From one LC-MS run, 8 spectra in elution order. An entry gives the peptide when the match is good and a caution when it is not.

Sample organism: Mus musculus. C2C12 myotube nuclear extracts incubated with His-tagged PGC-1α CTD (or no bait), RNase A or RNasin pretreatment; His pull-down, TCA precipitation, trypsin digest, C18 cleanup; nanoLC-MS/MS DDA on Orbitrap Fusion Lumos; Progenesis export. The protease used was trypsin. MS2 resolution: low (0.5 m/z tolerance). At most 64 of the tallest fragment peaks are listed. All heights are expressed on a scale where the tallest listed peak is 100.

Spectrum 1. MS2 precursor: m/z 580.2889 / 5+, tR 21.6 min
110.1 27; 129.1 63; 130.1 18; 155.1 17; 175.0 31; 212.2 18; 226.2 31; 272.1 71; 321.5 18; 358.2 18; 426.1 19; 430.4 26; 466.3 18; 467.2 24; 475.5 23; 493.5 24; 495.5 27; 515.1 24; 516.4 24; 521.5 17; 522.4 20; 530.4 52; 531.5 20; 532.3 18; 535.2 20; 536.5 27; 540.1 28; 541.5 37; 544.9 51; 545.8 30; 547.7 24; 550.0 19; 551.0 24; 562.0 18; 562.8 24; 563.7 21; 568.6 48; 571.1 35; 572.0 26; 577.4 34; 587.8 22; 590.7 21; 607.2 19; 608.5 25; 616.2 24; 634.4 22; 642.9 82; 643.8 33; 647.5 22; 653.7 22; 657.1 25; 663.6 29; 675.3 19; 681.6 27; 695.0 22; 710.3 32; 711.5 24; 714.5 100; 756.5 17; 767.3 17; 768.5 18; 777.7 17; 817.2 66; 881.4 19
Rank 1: M[+15.9949]PGGPKPGGGPGMGAPGGHPKPPHRGGGEPR, 50% / MPGGPKPGGGPGM[+15.9949]GAPGGHPKPPHRGGGEPR, 45%
Fragment annotation, taking the likeliest candidate:
Imm-H	110.1
y1+	175.0
y2+	272.1
b11++	475.5
y5+	515.1
y10++	530.4
y17+++	568.6
b20+++	571.1
y12++	642.9
b17++	710.3
y15++	768.5
y16++	817.2

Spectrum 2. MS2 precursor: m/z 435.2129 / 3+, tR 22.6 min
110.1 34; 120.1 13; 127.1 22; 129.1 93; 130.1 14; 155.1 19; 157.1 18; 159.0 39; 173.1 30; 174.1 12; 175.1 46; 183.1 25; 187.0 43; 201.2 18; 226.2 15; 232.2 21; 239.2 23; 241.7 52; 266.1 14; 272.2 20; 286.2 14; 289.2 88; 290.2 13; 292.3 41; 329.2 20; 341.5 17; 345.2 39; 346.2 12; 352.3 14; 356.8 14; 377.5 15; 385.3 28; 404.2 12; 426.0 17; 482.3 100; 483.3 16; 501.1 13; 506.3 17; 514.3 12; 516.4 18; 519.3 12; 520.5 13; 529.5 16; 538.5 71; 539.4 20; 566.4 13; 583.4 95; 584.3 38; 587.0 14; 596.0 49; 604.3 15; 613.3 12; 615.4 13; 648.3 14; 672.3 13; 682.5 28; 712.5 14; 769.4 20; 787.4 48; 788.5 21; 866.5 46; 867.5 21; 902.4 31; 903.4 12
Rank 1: EPSTTSGGGQLNR, 90% / MGYHFELPGPR, 5%
Modified residues: none; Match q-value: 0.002; Residues whose order the peaks leave open: E1-T5, S6-Q10
Fragment annotation, taking the likeliest candidate:
y1-H2O+	157.1
y1+	175.1
y2-NH3+	272.2
a3+	286.2
y2+	289.2
b5+	516.4
b10+	902.4
b10+ 13C	903.4

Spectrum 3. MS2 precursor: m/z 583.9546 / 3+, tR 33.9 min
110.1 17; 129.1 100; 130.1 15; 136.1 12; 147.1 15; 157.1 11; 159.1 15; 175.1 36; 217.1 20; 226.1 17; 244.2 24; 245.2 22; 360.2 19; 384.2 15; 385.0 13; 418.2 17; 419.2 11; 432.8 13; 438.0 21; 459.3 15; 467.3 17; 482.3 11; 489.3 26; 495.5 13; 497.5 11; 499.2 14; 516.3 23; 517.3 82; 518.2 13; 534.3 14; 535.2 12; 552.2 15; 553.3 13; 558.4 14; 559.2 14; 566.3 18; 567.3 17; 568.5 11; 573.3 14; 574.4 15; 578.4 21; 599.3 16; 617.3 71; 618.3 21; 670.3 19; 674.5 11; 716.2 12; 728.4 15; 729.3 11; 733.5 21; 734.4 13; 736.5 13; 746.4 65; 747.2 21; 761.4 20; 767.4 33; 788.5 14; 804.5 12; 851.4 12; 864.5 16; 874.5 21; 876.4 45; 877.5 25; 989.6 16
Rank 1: RC[+57.0215]TVPFDKETGFHR, 99%
Modified residues: carbamidomethylation on C2; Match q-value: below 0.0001; Residues whose order the peaks leave open: R1-C2, P5-F6, F12-H13
Fragment annotation:
Imm-H	110.1
a1+	129.1
y1-H2O+ or y2++	157.1
b2++	159.1
y1+	175.1
b3+	418.2
y7++	438.0
y3+	459.3
a4+	489.3
y8++	495.5
y4+	516.3
b4+	517.3
b4+ 13C	518.2
b9-H2O++	558.4
y5-H2O+	599.3
y5+	617.3
y5+ 13C	618.3
y6+	746.4
y6+ 13C	747.2
b6+	761.4
b13++ or y13-H2O++	788.5
y7+	874.5
b7+	876.4
b7+ 13C	877.5
y8+	989.6

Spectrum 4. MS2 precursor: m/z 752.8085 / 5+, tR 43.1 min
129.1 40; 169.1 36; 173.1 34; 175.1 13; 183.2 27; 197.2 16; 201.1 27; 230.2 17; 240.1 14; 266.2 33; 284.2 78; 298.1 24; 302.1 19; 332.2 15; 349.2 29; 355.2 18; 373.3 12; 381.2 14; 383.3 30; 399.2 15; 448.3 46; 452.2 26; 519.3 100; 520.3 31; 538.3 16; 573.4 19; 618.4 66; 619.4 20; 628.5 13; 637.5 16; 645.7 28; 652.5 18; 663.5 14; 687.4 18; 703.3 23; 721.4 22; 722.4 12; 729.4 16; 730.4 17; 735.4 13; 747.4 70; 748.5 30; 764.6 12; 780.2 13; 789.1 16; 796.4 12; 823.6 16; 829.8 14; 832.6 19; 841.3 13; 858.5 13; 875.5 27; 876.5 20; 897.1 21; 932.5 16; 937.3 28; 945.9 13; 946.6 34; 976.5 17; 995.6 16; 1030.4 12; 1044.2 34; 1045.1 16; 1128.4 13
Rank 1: VTTVPPEKPATPQKASATTASKVPVPAETQEVAVSSR, 90%
Modified residues: none; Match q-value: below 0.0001; Residues whose order the peaks leave open: V1-T2, V4-V23, P24-V25, P26-E28
Fragment annotation:
a2+	173.1
y1+	175.1
b2-H2O+	183.2
b2+	201.1
b3-H2O+	284.2
b3+	302.1
y3-NH3+	332.2
y3+	349.2
a4+	373.3
b4-H2O+	383.3
y4+	448.3
y5+	519.3
y5+ 13C	520.3
y6+	618.4
y6+ 13C	619.4
y12++	637.5
y7-NH3+	730.4
y14++	735.4
y7+	747.4
y7+ 13C	748.5
y8-NH3+	858.5
y8+	875.5
y9+	976.5

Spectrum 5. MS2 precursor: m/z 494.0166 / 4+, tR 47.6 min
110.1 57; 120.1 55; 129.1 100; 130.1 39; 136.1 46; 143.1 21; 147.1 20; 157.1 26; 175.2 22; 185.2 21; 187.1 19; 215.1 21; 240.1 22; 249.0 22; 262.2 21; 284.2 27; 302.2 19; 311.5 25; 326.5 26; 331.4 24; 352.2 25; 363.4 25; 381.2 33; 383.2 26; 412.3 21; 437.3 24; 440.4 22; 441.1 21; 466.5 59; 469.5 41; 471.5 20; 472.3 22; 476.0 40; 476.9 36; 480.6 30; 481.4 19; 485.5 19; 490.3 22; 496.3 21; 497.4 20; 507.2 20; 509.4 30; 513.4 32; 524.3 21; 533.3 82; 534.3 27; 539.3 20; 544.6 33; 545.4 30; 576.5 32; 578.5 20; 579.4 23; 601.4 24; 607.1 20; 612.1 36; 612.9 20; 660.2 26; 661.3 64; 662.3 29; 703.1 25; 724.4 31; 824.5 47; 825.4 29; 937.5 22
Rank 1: GSITHGTPADVLYKGTISR, 99%
Modified residues: none; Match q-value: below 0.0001; Residues whose order the peaks leave open: G1-H5, G6-T7, D10-V11, T16-I17
Fragment annotation:
Imm-H	110.1
Imm-Y	136.1
y1-H2O+	157.1
y1+	175.2
b3-H2O+	240.1
y2+	262.2
b10++ or y8++	469.5
y4+	476.0
b5+	496.3
y5+	533.3
y5+ 13C	534.3
y10++	576.5
y11++	612.1
y12++	660.2
y6+	661.3
y6+ 13C	662.3
y7+	824.5
y7+ 13C	825.4
y8+	937.5

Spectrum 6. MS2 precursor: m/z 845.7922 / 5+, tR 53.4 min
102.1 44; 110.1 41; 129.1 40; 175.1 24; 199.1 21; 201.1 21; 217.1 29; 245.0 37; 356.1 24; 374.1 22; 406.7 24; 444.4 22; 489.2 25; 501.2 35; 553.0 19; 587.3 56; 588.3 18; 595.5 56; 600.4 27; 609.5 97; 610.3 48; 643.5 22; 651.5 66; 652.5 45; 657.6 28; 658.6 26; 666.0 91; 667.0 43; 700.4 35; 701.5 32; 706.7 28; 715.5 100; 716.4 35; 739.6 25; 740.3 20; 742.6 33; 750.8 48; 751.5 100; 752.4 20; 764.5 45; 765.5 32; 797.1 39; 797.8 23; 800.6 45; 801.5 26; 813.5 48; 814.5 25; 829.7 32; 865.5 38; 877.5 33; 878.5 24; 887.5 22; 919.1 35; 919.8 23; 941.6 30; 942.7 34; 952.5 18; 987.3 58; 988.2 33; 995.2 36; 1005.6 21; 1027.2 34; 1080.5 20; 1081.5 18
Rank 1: C[+57.0215]GSGPVHISGQHLVAVEEDAESEDEDEEDVKLLGM[+15.9949]SGKR, 99%
Modified residues: carbamidomethylation on C1 and oxidation on M35; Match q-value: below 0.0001; Residues whose order the peaks leave open: C1-G10, E17-D19, A20-E21, S22-E23, D24-D26, E27-D29, G34-K38
Fragment annotation:
Imm-H	110.1
y1+	175.1
y10++	553.0
b12++	609.5
y6+	651.5
b13++	666.0
b14++	715.5
y13++	739.6
b15++	750.8
y7+	764.5
y14++ or b23+++	797.1
b16++	800.6
y8+	877.5
y8+ 13C	878.5
y16++	919.1
b10+	952.5
b19++	987.3
y9+	1005.6
y18++	1027.2
b11+	1080.5

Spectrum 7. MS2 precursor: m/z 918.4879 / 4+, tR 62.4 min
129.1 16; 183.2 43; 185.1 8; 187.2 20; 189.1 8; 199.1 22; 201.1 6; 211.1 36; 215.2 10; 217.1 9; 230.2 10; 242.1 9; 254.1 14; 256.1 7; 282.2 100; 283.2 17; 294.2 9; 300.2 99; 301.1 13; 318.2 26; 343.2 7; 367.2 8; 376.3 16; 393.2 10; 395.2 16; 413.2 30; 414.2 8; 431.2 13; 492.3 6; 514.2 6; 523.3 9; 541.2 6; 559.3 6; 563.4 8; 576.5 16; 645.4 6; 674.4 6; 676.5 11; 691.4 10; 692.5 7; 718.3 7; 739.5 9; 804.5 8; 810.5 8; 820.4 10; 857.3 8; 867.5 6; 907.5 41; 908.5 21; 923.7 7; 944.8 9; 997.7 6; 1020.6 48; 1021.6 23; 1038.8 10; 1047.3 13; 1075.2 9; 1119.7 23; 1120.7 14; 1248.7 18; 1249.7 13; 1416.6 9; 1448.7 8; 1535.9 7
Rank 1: DTTLQPLAPIALKESPSSQSASSLEVLSEDTVTKK, 90%
Modified residues: none; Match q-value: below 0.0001; Residues whose order the peaks leave open: D1-T2, P6-A8, P9-S15, P16-A21, S23-L24, T31-V32, T33-K35
Fragment annotation:
y1-H2O+	129.1
a2+	189.1
b2-H2O+	199.1
b2+	217.1
b3-H2O+	300.2
b3+	318.2
y3+	376.3
b4-H2O+	413.2
b4-H2O+ 13C	414.2
b4+	431.2
b5-H2O+	541.2
b5+	559.3
y5+	576.5
y6-NH3+	674.4
y6+	691.4
y7+	820.4
y8+	907.5
y8+ 13C	908.5
y27+++	944.8
y9+	1020.6
y9+ 13C	1021.6
y20++	1047.3
y10+	1119.7
y10+ 13C	1120.7
y11+	1248.7
y11+ 13C	1249.7
y27++	1416.6
y13+	1448.7
y14+	1535.9

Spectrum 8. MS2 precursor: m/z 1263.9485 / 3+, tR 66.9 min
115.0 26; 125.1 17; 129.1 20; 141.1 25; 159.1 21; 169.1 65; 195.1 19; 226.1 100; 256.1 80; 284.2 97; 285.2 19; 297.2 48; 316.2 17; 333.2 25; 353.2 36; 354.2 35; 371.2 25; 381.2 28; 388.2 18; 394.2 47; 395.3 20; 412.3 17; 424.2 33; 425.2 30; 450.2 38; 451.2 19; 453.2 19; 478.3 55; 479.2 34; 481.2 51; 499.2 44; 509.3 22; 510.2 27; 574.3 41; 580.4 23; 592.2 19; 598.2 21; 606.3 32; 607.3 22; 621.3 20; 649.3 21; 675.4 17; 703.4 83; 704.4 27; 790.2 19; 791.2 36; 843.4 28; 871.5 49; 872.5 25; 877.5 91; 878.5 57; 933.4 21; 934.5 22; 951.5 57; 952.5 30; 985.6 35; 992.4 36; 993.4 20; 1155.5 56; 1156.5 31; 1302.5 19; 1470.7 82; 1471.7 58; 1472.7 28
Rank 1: GVSSPVAGPAQPPPWPQPAPWSQPAFYDSSEQIASR, 90%
Modified residues: none; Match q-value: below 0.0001; Residues whose order the peaks leave open: G1-A7, G8-A10, P12-W21, S22-Q23, P24-A25, Q32-I33, A34-R36
Fragment annotation:
a2+	129.1
Imm-W	159.1
b3-H2O+	226.1
y3-NH3+	316.2
y3+	333.2
b10++	412.3
b6-H2O+	509.3
b6-NH3+	510.2
y5+	574.3
b7-H2O+	580.4
b7+	598.2
y6+	703.4
y6+ 13C	704.4
y15++	843.4
y8+	877.5
y8+ 13C	878.5
b11-H2O+	933.4
b11-NH3+	934.5
b11+	951.5
b11+ 13C	952.5
y9+	992.4
y9+ 13C	993.4
y10+	1155.5
y10+ 13C	1156.5
y11+	1302.5
y13+	1470.7
y13+ 13C	1471.7